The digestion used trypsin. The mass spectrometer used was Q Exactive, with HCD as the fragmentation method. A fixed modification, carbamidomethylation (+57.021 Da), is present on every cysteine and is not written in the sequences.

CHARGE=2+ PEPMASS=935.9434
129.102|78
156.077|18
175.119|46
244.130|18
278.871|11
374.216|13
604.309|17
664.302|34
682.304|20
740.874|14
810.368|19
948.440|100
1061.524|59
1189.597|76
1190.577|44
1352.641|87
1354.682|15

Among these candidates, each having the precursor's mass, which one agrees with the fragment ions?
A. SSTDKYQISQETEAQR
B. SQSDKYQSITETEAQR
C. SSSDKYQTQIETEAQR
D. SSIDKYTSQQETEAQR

A fits best.

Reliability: 0.99
Peak labels: 175.119 [y1]; 374.216 [y3]; 604.309 [y5]; 948.440 [y8]; 1061.524 [y9]; 1189.597 [y10]; 1352.641 [y11]; 740.874 [y12^2+]; 682.304 [b6]; 810.368 [b7]; 664.302 [b6-H2O]; 244.130 [internal-DK]